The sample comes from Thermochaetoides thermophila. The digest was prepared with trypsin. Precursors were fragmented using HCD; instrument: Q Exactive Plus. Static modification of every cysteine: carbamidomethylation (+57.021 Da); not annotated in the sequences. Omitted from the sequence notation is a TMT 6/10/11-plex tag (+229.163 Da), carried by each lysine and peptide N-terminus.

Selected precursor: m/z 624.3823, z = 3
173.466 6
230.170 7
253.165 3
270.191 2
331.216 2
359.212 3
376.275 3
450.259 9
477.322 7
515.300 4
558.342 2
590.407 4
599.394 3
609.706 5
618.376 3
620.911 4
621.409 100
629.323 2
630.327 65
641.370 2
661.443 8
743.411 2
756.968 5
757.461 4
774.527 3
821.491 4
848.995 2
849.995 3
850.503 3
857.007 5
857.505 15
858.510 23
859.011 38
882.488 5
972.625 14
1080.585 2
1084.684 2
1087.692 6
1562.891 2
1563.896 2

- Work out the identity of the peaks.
  376.275 y1 +K, 477.322 y2 +T, 590.407 y3 +I, 661.443 y4 +A, 774.527 y5 +I, 972.625 y7 +PT, 621.409 y9^2 +LR, 756.968 y12^2 +GVD, 359.212 b1 +E, 515.300 b3 +GV, 630.327 b4 +D, 743.411 b5 +L, 450.259 b6^2 +R, 641.370 b10^2, 882.488 b6-NH3, 1080.585 b8-NH3, 331.216 a1, 618.376 p-H2O^3, 270.191 internal-LR, 230.170 whole tag

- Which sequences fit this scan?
  1. EGVDLRPTIAITK - 99%

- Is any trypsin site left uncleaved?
  It has none.

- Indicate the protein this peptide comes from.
  Uncharacterized protein (CTHT_0028760, G0S7T6, Chaetomium thermophilum), residues 214 to 226.

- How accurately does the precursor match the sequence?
  The theoretical m/z is 624.3837, which gives an error of -2.3 ppm.